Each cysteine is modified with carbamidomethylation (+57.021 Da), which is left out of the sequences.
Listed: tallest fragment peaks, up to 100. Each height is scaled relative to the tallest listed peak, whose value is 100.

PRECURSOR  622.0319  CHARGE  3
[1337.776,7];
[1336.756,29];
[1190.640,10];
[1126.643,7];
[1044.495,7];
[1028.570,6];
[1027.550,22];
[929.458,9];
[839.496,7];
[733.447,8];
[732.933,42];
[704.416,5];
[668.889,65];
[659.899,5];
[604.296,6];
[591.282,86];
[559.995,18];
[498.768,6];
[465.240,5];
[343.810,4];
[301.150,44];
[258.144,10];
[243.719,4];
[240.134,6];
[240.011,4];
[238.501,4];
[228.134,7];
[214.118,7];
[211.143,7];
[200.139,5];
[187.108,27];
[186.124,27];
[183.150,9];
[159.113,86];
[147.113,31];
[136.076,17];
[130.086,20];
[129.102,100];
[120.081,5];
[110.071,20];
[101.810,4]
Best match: SVNVKPLVTHRFPLEK
Match confidence: good, 90%
Also possible: none found
Calculated monoisotopic mass: 1863.0731 Da
Precursor error: +0.4 ppm
Protein: Sorbitol dehydrogenase (SORD, Q00796)
Precursor neutral mass: 1863.074 Da
Residues the ladder does not order: S1-V2, P6-L7, T9-E15
Assignments: 110.071 is immonium H; 120.081 is immonium F; 129.102 is y1-H2O; 130.086 is y1-NH3; 147.113 is y1; 159.113 is a2; 183.150 is PL-CO internal; 186.124 is VN-CO internal; 187.108 is b2; 211.143 is PL internal; 214.118 is VN internal; 258.144 is y2-H2O; 301.150 is b3; 559.995 is y14^3; 668.889 is y11^2; 704.416 is PLVTHR internal; 732.933 is y12^2; 839.496 is y14^2; 1027.550 is y8; 1126.643 is y9; 1336.756 is y11

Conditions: The sample was sourced from Homo sapiens. Conditions of this sample: run type: fraction series; material: kidney cortex biopsy, pooled; fraction: gel slice 15. Proteins were digested with trypsin. Mass spectrometer used: Q Exactive HF.